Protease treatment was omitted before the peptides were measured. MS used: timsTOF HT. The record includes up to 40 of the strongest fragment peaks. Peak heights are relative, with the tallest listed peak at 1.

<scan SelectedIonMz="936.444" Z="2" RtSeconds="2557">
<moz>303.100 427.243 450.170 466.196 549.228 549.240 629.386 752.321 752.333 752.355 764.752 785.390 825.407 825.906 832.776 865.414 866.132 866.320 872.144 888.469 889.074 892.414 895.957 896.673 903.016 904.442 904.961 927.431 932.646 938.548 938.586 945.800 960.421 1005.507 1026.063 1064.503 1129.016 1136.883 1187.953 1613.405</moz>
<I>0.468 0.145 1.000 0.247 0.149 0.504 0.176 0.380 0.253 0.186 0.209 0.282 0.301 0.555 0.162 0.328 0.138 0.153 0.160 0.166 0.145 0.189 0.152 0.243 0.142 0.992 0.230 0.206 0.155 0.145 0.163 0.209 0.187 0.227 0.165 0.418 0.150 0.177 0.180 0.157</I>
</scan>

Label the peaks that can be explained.
b3 450.170; precursor-64^2 904.442; b15^2+i 825.906; b4 549.240; b2 303.100; y11 1064.503; y8 752.321; y9 865.414; b15^2 825.407; y15^2 785.390; y4 466.196; precursor-18^2 927.431; y5-18 549.228

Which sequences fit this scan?
(+42.01)-MEFVMKQALGGATKDM(+15.99)G (confidence 99%)

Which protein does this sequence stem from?
Complexin-1 (Cplx1, P63040), residues 1 to 17.